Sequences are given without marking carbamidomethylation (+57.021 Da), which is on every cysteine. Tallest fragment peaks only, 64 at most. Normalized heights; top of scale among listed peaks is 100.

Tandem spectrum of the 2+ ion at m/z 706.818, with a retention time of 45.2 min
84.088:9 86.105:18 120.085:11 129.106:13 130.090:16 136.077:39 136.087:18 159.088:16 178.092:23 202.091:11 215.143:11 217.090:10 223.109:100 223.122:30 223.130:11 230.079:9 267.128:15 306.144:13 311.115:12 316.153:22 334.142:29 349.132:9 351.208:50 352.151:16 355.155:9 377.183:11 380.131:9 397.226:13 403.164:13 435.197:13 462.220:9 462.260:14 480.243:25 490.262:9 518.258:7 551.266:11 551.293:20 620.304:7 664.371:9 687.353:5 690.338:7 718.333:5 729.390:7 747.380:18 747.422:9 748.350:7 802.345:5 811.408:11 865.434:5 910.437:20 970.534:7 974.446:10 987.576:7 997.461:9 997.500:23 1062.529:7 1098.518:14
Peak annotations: y3 351.208 | y4 480.243 | y5 551.293 | y6 664.371 | y7 811.408 | y8 974.446 | b3 352.151 | y1-H2O 129.106 | y1-NH3 130.090 | y4-H2O 462.220 | y9-CH4SO 997.500 | b3-H2O 334.142 | a2 223.109 | immonium Y 136.077
Match: SYTSYM[+15.9949]LAEGFK
How sure: 99%
Alternatives: none found
Mods: oxidation on M6; Explained intensity: 43%; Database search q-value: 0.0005; Order not fixed by the main ion series: S1-T3, G10-K12

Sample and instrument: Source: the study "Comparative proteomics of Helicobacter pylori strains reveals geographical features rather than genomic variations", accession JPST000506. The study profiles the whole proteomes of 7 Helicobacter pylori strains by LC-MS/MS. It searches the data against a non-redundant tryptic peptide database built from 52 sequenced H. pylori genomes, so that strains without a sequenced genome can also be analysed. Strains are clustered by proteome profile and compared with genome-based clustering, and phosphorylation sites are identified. The sample: organism: Helicobacter pylori. Protein cleavage by trypsin.